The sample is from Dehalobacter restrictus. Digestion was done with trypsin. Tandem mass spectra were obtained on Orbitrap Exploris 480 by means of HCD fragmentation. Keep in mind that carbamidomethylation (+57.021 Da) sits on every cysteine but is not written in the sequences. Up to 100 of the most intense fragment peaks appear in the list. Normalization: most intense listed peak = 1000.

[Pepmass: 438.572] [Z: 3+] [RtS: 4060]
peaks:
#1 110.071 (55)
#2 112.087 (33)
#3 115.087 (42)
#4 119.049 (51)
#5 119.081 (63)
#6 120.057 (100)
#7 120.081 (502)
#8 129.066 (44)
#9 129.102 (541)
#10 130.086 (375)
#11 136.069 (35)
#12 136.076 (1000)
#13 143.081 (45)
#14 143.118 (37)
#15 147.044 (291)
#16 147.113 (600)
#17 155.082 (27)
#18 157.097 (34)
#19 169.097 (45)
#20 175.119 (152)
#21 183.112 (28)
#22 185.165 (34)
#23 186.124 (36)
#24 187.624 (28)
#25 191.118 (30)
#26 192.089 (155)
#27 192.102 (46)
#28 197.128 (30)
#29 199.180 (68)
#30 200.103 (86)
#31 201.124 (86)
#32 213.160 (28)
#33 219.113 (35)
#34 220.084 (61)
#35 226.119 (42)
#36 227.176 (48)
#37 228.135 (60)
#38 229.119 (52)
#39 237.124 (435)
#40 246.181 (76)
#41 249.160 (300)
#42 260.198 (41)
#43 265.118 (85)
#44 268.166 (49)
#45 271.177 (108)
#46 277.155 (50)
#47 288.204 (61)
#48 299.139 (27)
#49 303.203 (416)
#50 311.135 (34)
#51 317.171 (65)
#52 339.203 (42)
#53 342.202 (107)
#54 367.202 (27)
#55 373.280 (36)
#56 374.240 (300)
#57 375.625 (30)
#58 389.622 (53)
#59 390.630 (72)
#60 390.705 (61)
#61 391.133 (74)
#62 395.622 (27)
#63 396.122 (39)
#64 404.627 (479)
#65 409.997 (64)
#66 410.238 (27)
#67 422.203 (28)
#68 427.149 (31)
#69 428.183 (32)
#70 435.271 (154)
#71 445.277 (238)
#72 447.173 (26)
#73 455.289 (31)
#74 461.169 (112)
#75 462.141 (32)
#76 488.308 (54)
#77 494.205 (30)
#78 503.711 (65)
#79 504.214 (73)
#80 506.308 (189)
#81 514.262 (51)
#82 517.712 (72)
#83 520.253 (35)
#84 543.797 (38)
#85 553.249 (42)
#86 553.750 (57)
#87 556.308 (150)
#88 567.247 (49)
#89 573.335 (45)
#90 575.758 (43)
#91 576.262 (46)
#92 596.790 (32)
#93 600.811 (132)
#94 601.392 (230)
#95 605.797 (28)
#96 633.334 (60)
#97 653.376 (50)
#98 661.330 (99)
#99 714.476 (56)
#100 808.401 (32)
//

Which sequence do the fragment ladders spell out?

The uncharged mass of the precursor at m/z 438.572 (3+) is 1312.694 Da.

Beginning at water plus a proton (19.018), read the y ions from the C-terminus:
y1 175.119: +156.101 = R
y2 288.204: +113.085 = L/I
y3 435.271: +147.067 = F
y4 506.308: +71.037 = A
y5 653.376: +147.068 = F
Whole peptide (MH+) minus the last y ion: 660.33 = an unresolved gap

b series, reading in from the N-terminus, initial value a proton (1.007):
b2 229.119: +228.112 = maybe D + L/I, or E + V, or M + P; order not shown
b4 514.262: +285.143 = maybe E + R, or V + W; order not shown
b5 661.330: +147.068 = F
b6 808.401: +147.071 = F

Together the steps give (228.112 Da)(285.143 Da)FFAFLR, with each open stretch written as its mass. Leu and Ile weigh the same, so both are written L.

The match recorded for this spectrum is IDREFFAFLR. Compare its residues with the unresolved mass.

The gap of 228.112 is ID, calculated 228.111.
The gap of 285.143 is RE, calculated 285.144.
The peptide's calculated mass is 1312.693 Da.

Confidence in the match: 99%
Labelled peaks:
ion	m/z
imm(F)	120.081
y4	506.308
y3	435.271
y1	175.119
y9++	600.811
y2-NH3	271.177
b5	661.330
a2	201.124
y2	288.204
a5	633.334
b2	229.119
b4	514.262
y5	653.376
imm(R-NH3)	112.087
b6	808.401